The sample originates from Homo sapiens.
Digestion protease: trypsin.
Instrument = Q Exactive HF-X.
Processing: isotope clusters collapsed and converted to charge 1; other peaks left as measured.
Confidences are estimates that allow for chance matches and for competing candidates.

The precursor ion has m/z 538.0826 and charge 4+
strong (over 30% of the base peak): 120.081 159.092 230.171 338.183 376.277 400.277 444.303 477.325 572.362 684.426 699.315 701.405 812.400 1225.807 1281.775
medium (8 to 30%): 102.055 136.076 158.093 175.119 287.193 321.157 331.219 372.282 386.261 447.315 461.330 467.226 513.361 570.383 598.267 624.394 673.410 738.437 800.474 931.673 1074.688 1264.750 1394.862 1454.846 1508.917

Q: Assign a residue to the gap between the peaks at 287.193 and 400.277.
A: Taking the difference yields 113.084, in agreement with leucine or isoleucine (L/I), residue mass 113.084.

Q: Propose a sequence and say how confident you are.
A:
1. (+229.16)-GILGNAIK(+229.16)WNFTK(+229.16) - 99%

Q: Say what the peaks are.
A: {"376.277": "y1", "477.325": "y2", "624.394": "y3", "738.437": "y4", "1281.775": "y6", "1394.862": "y7", "287.193": "b1", "400.277": "b2", "513.361": "b3", "570.383": "b4", "684.426": "b5", "1225.807": "b8", "1264.750": "y6-NH3", "1508.917": "b10-NH3", "372.282": "a2", "120.081": "imm F", "159.092": "imm W", "230.171": "tag ion"}

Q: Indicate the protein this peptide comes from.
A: Phospholipid hydroperoxide glutathione peroxidase GPX4 (GPX4, P36969), residues 155 to 167.

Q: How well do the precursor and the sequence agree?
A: The deviation from the calculated m/z of 538.0830 is -0.7 ppm.

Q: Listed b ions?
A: b1, b2, b3, b4, b5 and b8.

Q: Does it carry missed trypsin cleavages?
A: Count: 1. Location: after K8.